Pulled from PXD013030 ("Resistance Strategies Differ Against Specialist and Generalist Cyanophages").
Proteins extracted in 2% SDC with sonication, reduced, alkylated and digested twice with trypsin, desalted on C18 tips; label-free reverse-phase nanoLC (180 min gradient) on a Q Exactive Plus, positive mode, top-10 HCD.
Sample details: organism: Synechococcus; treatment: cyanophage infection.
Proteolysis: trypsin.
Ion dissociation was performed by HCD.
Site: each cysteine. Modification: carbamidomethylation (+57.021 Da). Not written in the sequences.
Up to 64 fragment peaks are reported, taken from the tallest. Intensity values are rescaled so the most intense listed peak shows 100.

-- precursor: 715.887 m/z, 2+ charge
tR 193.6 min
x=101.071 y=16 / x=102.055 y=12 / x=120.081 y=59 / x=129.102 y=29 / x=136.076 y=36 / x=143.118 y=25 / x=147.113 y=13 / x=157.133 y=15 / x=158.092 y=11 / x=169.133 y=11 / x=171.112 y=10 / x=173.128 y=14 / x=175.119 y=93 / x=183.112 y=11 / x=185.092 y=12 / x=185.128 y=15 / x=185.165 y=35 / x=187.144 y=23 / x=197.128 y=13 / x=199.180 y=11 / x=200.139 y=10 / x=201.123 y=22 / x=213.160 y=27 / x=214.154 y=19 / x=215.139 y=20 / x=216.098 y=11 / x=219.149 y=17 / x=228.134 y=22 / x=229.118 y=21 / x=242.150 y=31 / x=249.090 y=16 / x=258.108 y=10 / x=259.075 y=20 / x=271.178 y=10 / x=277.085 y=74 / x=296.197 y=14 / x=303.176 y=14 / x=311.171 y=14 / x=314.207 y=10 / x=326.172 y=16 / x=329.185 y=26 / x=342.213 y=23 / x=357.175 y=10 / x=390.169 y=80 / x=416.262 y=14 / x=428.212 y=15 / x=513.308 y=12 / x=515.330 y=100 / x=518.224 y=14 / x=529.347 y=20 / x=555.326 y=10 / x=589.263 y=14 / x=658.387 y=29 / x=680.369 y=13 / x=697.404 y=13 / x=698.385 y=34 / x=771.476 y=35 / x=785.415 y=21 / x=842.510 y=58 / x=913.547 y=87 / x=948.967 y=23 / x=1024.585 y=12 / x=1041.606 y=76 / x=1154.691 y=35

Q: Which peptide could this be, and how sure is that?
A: M[Oxidation]ELQAALELLQR [firm, 99%]

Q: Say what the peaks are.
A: 175.119 [y1] | 913.547 [y8] | 390.169 [b3] | 1041.606 [y9] | 277.085 [b2] | 842.510 [y7] | 771.476 [y6] | 1154.691 [y10] | 242.150 [internal LQ] | 658.387 [y5] | 259.075 [b2-H2O] | 529.347 [y4] | 214.154 [internal LQ-CO] | 326.172 [b3-CH4SO] | 249.090 [a2] | 101.071 [imm Q] | 157.133 [internal AL-CO] | 185.128 [internal AL] | 589.263 [b5] | 416.262 [y3] | 303.176 [y2] | 518.224 [b4] | 1024.585 [y9-NH3] | 102.055 [imm E] | 158.092 [y1-NH3]

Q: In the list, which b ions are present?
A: b2, b3, b4 and b5.

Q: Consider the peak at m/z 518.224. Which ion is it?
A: At m/z 518.224: b4, corresponding to the first 4 residues (MELQ), charge 1+.

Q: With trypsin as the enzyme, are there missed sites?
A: Missed sites: 0.